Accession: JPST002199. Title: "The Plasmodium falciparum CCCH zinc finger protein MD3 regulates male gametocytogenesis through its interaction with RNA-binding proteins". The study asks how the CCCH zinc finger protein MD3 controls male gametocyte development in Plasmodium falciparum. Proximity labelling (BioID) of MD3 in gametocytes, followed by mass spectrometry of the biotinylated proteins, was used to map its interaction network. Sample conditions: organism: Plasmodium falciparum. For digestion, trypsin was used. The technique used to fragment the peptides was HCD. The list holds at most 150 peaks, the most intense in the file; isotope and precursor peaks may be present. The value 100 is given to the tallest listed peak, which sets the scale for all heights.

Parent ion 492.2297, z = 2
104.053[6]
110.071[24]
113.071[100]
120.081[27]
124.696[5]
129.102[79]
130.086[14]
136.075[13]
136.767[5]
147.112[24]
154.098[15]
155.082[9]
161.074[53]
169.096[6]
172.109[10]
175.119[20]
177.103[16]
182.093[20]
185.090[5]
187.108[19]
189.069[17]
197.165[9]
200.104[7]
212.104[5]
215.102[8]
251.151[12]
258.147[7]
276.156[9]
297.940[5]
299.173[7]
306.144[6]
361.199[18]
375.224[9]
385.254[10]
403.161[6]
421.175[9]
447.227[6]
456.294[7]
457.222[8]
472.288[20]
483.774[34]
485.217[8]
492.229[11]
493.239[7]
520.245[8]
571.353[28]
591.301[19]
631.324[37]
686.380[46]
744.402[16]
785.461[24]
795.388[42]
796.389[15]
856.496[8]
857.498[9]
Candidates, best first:
- GMGFTDVEK (prob. 99%)
Modified residues: none | Chemical formula: C42H66N10O15S | Precursor error: +1.9 ppm | Share of listed intensity explained: 36% | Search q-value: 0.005 | Precursor neutral mass: 982.445 Da | Residues whose order the peaks leave open: G1-M2, G3-F4, T5-D6
Peak annotations: 147.11 is y1, 276.16 is y2, 375.22 is y3, 591.30 is y5, 795.39 is y7, 189.07 is b2, 129.10 is y1-H2O, 130.09 is y1-NH3, 258.15 is y2-H2O, 161.07 is a2, 492.23 is precursor++, 306.14 is int(GFT), 421.18 is int(GFTD), 104.05 is imm M, 120.08 is imm F, 796.39 is y7 13C